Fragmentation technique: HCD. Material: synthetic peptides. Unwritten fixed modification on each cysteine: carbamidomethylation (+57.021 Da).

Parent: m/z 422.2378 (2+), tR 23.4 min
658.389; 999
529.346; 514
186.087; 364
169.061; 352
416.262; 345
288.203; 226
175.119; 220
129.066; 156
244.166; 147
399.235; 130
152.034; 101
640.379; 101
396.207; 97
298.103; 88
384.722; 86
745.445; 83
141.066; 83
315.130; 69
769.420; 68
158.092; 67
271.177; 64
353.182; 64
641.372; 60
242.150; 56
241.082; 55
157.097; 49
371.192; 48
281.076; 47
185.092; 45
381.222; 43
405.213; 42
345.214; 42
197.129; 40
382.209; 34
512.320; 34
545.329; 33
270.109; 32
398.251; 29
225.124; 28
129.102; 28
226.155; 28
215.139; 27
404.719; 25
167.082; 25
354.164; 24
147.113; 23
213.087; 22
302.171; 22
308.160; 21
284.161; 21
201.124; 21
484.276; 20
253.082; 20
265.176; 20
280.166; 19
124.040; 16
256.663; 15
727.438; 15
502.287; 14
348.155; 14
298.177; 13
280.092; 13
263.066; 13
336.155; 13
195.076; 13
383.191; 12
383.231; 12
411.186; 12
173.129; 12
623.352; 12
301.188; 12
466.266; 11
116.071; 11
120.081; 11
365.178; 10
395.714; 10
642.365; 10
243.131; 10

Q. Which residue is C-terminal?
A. Arginine (R)

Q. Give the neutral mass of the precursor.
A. With 1.00728 as the proton mass, (m/z − 1.00728) × 2 = 842.461 Da.

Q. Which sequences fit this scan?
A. {"GQELQLR": "99%"}

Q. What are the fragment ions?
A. 658.389 -> y_5, 529.346 -> y_4, 186.087 -> b_2, 169.061 -> b_2-NH3, 416.262 -> y_3, 288.203 -> y_2, 175.119 -> y_1, 399.235 -> y_3-NH3, 640.379 -> y_5-H2O, 298.103 -> b_3-NH3, 384.722 -> y_6-H2O²⁺, 315.130 -> b_3, 769.420 -> y_6-NH3, 158.092 -> a_2, 271.177 -> y_2-NH3, 353.182 -> int(QEL-H2O), 242.150 -> int(LQ), 371.192 -> int(QEL), 512.320 -> y_4-NH3, 398.251 -> y_3-H2O, 484.276 -> int(ELQL), 265.176 -> y_4²⁺, 256.663 -> y_4-NH3²⁺, 411.186 -> b_4-NH3